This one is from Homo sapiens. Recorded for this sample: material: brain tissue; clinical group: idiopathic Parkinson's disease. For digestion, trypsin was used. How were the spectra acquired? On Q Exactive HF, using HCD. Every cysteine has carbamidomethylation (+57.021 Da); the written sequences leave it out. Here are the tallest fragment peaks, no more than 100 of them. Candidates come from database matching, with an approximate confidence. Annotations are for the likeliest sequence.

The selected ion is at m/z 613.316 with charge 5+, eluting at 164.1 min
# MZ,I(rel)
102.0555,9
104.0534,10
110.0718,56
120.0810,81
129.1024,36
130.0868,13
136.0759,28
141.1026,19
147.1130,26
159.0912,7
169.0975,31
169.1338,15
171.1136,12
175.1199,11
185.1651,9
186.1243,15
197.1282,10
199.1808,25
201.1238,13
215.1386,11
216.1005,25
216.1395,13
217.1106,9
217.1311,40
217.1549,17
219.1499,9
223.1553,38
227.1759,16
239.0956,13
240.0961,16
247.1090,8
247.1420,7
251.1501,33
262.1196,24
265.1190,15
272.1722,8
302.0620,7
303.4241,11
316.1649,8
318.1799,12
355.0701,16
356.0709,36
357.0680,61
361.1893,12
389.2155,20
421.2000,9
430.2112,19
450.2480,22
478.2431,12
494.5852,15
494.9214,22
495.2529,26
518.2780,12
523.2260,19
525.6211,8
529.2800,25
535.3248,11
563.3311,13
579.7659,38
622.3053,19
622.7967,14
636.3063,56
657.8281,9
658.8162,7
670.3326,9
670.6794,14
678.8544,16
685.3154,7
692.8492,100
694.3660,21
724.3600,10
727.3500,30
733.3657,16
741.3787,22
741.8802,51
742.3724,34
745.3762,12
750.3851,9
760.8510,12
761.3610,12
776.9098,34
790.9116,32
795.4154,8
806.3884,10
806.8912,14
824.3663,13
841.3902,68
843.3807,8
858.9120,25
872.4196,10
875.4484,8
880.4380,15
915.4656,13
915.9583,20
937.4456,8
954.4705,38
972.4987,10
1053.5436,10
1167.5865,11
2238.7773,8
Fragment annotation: y1 at 147.1130; y3 at 318.1799; y4 at 389.2155; y7 at 670.3326; y8 at 727.3500; y9 at 841.3902; y9^2 at 421.2000; y10 at 954.4705; y11 at 1053.5436; y12 at 1167.5865; y13^2 at 657.8281; y15^2 at 741.8802; y15^3 at 494.9214; y21^3 at 724.3600; b2 at 251.1501; b4 at 450.2480; b5 at 563.3311; b10^2 at 523.2260; b11^2 at 579.7659; b12^2 at 636.3063; b13^2 at 692.8492; b14^2 at 741.3787; b15^2 at 790.9116; y1-18 at 129.1024; y1-17 at 130.0868; y9-17 at 824.3663; y10-17 at 937.4456; y11-18^2 at 518.2780; y15-17^2 at 733.3657; b4-17^2 at 217.1106; b9-17 at 875.4484; a2 at 223.1553; internal-PA-28 at 141.1026; internal-PA at 169.0975; internal-PV-28 at 169.1338; internal-PV at 197.1282; internal-LI-28 at 199.1808; internal-LI at 227.1759; internal-FN at 262.1196; internal-PAF at 316.1649; internal-FNV at 361.1893; internal-PAFN at 430.2112; internal-PAFNV at 529.2800; imm. H at 110.0718; imm. F at 120.0810; y15^3 13C at 495.2529
Call: HIAQLAGNSDLILPVPAFNVINGGSHAGNK with a calcium ion in place of two protons (+37.947 Da) (unlocalised)
Confidence: fairly high, 90%
Other possibilities: none close
Source protein: Gamma-enolase (ENO2, P09104); Organism: Homo sapiens; Neutral mass: 3061.544 Da